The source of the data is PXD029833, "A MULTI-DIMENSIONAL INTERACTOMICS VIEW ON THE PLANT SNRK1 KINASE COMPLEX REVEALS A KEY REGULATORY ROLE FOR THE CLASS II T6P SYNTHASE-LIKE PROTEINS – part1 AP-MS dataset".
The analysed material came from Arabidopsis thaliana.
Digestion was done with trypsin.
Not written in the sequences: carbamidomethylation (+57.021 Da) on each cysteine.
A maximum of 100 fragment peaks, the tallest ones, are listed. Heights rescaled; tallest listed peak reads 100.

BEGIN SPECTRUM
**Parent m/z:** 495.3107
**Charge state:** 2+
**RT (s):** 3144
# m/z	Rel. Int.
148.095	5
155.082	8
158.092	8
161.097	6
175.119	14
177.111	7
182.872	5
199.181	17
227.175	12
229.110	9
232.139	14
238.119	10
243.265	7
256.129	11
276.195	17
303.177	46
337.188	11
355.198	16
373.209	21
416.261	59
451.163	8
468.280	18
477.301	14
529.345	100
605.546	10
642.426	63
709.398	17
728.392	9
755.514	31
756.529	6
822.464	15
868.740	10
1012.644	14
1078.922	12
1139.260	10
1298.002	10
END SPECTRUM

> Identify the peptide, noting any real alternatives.
FSIILGIAR
ID confidence: 98%
Alternatives: nothing close

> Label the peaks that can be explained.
{"y1 +R": 175.119, "y4 +GIA": 416.261, "y5 +L": 529.345, "y6 +I": 642.426, "y7 +I": 755.514, "y1-NH3": 158.092, "internal II-CO": 199.181, "internal II": 227.175}

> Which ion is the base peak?
m/z 529.345 is identified as y5, representing the last 5 residues (LGIAR), charge 1+.

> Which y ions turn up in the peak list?
y1, y4, y5, y6 and y7.

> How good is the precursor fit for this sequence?
Theoretical m/z = 495.3108, thus error = -0.1 ppm.